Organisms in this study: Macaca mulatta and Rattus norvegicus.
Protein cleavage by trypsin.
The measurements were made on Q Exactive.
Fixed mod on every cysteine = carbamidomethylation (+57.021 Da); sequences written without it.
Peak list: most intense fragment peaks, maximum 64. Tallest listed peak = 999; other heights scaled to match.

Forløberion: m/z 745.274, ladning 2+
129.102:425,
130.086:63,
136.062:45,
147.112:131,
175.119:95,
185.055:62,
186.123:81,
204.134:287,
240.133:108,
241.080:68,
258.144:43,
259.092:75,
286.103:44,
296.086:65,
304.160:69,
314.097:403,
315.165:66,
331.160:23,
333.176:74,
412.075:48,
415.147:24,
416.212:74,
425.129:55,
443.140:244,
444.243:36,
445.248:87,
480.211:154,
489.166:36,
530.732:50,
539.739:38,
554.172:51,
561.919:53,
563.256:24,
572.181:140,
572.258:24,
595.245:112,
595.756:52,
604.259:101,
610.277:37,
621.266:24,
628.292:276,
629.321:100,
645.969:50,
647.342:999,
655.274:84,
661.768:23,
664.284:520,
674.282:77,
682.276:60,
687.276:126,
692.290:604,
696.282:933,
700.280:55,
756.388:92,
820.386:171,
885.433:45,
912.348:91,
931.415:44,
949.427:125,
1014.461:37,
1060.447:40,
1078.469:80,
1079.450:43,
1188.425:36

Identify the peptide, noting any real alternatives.
S[Phospho]DEEEKPDM[Oxidation]EGK
Confidence: 0.99

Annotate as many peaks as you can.
  129.102 y1-H2O
  130.086 y1-NH3
  147.112 y1
  185.055 b2-H3PO4
  186.123 y2-H2O
  204.134 y2
  240.133 internal EK-H2O
  241.080 internal EE-H2O
  258.144 internal EK
  259.092 internal EE
  314.097 b3-H3PO4
  315.165 y3-H2O
  333.176 y3
  412.075 b3
  416.212 y4-CH4SO
  443.140 b4-H3PO4
  480.211 y4
  489.166 internal PDM[Oxidation]E
  530.732 y9-H2O^2
  539.739 y9^2
  572.181 b5-H3PO4
  572.258 y10-CH4SO^2
  604.259 y10^2
  628.292 y6-CH4SO
  661.768 y11^2
  674.282 y6-H2O
  692.290 y6
  696.282 parent-H3PO4^2
  700.280 b6-H3PO4
  756.388 y7-CH4SO
  820.386 y7
  885.433 y8-CH4SO
  912.348 b8-H3PO4
  931.415 y8-H2O
  949.427 y8
  1078.469 y9
  1188.425 b10-H3PO4